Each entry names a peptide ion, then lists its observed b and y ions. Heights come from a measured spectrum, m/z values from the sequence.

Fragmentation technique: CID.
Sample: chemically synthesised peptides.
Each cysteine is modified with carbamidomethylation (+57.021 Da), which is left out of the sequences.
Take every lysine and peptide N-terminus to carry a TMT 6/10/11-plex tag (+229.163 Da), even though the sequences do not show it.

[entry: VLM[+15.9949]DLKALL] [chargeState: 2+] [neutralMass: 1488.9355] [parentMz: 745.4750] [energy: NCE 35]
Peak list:
245.19 2.0 = y2; 316.22 1.0 = y3; 329.24 21.0 = b1; 442.32 12.0 = b2
581.36 2.0 = y8(2+); 587.87 14.0 = b6(2+); 589.36 7.0 = b3; 623.39 43.0 = b7(2+)
673.48 8.0 = y4; 679.93 100.0 = b8(2+); 704.39 67.0 = b4; 786.57 95.0 = y5
817.47 3.0 = b5; 901.59 12.0 = y6; 1048.63 9.0 = y7; 1161.71 12.0 = y8

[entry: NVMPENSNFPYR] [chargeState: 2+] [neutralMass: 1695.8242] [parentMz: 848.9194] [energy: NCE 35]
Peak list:
344.21 36.0 = b1; 435.24 9.0 = y3; 443.28 52.0 = b2; 562.26 1.0 = y9(2+)
574.32 56.0 = b3; 582.30 6.0 = y4; 671.37 2.0 = b4; 696.35 4.0 = y5
783.38 7.0 = y6; 800.42 21.0 = b5; 897.42 35.0 = y7; 914.46 7.0 = b6
1001.49 3.0 = b7; 1026.46 3.0 = y8; 1115.54 13.0 = b8; 1123.52 100.0 = y9
1254.56 40.0 = y10; 1262.60 20.0 = b9; 1353.63 16.0 = y11; 1522.72 5.0 = b11

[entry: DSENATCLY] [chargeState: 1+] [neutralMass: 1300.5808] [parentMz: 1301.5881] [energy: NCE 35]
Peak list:
432.23 5.0 = b2; 561.27 18.0 = b3; 675.31 33.0 = b4; 746.35 41.0 = b5
847.40 39.0 = b6; 957.40 3.0 = y8; 1007.43 82.0 = b7; 1120.51 100.0 = b8